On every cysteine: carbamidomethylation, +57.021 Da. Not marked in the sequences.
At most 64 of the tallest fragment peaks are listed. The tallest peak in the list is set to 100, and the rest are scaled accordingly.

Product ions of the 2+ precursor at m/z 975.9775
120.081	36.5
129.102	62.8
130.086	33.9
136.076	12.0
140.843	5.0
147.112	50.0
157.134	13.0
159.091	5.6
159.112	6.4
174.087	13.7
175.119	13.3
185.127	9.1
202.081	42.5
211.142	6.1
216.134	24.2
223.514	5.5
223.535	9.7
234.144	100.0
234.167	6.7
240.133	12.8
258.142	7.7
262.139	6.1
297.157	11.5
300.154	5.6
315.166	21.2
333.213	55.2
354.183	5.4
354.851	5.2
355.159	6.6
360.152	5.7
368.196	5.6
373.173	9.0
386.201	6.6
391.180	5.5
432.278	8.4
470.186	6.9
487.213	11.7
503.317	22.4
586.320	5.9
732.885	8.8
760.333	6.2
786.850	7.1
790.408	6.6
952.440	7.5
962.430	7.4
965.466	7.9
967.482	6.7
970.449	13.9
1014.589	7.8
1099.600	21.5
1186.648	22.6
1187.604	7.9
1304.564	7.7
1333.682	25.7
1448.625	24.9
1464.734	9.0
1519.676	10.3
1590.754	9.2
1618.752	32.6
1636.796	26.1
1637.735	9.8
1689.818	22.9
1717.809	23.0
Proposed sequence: NSLGDMFSPIRDDAVVSK
How sure: 99%
Mods: none | Formula: C83H135N23O29S | Theoretical neutral mass: 1949.9517 Da | Intensity explained: 76% | Bond coverage: 10 of 17 | Protein: Protein NEDD1 (Nedd1, P33215) | Species: Mus musculus | Residues whose order the peaks leave open: N1-S2, G4-D5, M6-F7, P9-D13
Fragment annotation: 147.112 is y1, 234.144 is y2, 333.213 is y3, 432.278 is y4, 503.317 is y5, 1099.600 is y10, 1186.648 is y11, 1464.734 is y13, 732.885 is y13²⁺, 1636.796 is y15, 202.081 is b2, 315.166 is b3, 487.213 is b5, 1448.625 is b13, 1519.676 is b14, 760.333 is b14²⁺, 1618.752 is b15, 1717.809 is b16, 129.102 is y1-H2O, 130.086 is y1-NH3, 216.134 is y2-H2O, 297.157 is b3-H2O, 354.183 is b4-H2O, 355.159 is b4-NH3, 470.186 is b5-NH3, 174.087 is a2, 1590.754 is a15, 1689.818 is a16, 967.482 is p-NH3²⁺, 211.142 is internal PI, 240.133 is internal SLG-H2O, 258.142 is internal SLG, 373.173 is internal SLGD, 120.081 is imm. F

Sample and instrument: The specimen is from Mus musculus. Sample conditions: material: male germ cells; fraction: fraction 3. Cleavage enzyme: trypsin. The measurements used Q Exactive HF as the mass spectrometer and HCD for fragmentation.